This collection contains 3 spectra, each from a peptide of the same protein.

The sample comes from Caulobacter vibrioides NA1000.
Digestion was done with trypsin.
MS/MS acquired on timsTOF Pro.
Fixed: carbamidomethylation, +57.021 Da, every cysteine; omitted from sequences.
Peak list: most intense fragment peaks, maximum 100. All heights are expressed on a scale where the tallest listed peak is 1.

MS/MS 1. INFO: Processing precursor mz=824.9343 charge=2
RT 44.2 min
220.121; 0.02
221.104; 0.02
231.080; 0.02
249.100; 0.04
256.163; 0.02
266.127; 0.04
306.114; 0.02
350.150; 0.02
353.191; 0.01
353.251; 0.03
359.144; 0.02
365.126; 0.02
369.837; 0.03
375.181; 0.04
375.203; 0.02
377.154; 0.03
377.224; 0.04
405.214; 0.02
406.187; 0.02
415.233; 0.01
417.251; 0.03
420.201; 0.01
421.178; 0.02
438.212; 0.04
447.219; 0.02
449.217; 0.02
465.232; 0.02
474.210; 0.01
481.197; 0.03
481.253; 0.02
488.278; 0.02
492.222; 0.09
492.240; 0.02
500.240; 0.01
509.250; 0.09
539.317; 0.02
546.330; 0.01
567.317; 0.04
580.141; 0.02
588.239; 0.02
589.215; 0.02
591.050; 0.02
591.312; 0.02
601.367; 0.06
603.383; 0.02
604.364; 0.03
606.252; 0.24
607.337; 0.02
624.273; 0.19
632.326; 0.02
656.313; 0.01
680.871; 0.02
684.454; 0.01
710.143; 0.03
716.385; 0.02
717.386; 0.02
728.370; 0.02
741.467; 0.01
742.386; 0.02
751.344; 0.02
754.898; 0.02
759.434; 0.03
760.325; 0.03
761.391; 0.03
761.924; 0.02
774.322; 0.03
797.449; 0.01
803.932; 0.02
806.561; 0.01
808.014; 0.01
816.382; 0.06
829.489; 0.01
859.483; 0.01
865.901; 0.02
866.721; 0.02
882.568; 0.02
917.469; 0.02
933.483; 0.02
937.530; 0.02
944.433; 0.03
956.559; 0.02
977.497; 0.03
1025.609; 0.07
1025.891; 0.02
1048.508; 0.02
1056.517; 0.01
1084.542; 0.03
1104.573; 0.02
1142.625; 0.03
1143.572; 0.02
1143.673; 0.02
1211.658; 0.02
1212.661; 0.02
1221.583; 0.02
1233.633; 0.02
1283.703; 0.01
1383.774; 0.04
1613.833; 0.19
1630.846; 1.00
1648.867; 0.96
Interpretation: QHTAADPVLDAILER
ID confidence: very strong
Labelled peaks:
- p, 1648.867
- b6-18, 606.252
- b6, 624.273
- b5-17, 492.222
- b5, 509.250
- y9, 1025.609
- y5, 601.367
- y13, 1383.774
- b2-17, 249.100
- b2, 266.127
- b4, 438.212
- y3, 417.251
- b9, 933.483
- y11 iso1, 1212.661
- b10, 1048.508
- b4-17, 421.178
- b3-17, 350.150
- a5, 481.253
- y6, 716.385
- y11, 1211.658
- y7, 829.489
- b4-18, 420.201

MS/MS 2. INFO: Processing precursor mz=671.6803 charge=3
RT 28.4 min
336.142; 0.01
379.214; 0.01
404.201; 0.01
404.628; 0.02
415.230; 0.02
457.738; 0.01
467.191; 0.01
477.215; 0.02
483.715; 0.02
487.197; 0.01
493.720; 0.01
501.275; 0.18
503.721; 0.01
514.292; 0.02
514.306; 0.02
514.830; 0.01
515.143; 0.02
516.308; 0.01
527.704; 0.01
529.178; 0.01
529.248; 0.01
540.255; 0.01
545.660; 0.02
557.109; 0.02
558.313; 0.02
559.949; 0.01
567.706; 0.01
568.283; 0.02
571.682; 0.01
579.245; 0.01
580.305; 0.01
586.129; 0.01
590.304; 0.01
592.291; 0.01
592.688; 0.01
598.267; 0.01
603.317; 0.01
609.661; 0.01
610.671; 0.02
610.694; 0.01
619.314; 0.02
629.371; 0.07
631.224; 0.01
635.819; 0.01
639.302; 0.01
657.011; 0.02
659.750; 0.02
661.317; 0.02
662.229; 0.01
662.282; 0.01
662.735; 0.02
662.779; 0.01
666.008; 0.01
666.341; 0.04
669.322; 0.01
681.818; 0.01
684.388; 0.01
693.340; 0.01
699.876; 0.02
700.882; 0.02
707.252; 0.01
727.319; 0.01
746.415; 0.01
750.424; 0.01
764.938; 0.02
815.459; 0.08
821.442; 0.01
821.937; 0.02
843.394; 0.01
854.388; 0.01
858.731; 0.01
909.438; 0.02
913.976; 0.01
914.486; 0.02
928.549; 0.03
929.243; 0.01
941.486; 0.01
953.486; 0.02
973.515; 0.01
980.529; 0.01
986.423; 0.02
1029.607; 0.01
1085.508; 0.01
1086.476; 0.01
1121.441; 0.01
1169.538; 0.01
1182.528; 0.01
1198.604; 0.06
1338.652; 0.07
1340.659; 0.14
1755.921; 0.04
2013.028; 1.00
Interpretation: WANDKGQADVLWKPGATR
ID confidence: very strong
Labelled peaks:
- p, 2013.028
- y5, 501.275
- y7, 815.459
- y6, 629.371
- b11, 1198.604
- y16, 1755.921
- y8, 928.549
- y17^2+ iso1, 914.486
- y9^2+, 514.306
- y15^2+ iso1, 821.937
- b9, 986.423
- y13^2+, 699.876
- p-17^3+, 666.008
- b9^2+, 493.720
- b10, 1085.508
- b4, 487.197
- b5-17, 598.267
- y15^2+, 821.442
- y17^2+, 913.976
- b8-17, 854.388

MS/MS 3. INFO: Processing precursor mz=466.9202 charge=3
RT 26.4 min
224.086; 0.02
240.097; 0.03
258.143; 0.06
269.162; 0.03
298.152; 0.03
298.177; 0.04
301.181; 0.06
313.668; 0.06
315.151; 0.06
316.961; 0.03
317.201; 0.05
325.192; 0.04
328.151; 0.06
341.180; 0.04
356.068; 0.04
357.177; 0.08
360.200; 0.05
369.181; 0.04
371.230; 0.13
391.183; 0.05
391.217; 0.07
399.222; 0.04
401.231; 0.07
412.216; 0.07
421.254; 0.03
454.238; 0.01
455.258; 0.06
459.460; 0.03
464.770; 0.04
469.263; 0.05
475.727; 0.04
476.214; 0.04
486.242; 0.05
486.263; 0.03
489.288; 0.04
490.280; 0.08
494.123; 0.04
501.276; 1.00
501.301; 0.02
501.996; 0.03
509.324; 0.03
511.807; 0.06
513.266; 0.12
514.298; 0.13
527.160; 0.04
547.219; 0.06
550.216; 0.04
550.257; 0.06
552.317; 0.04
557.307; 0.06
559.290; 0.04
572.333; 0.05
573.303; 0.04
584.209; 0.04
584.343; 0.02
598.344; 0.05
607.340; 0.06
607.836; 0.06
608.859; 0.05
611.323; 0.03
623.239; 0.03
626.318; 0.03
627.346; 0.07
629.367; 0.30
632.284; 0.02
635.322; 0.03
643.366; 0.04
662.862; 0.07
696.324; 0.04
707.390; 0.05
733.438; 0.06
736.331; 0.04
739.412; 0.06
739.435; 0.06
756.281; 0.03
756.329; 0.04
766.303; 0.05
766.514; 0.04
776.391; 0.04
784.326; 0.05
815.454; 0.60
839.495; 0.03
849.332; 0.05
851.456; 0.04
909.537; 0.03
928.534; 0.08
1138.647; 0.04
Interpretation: GQADVLWKPGATR
ID confidence: very strong
Labelled peaks:
- y5, 501.276
- y7, 815.454
- y6, 629.367
- y9^2+, 514.298
- y8, 928.534
- y12-17^2+, 662.862
- y11^2+ iso1, 607.836
- y11^2+, 607.340
- y11-18^2+, 598.344
- y8^2+, 464.770
- y7-18^2+, 399.222
- b3-17, 240.097

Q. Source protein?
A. Corrinoid adenosyltransferase (CCNA_00766, A0A0H3C685).

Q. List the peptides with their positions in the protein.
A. QHTAADPVLDAILER (50-64), WANDKGQADVLWKPGATR (175-192), GQADVLWKPGATR (180-192).

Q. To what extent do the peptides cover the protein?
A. Residue count: 33 covered of 192 total (17%).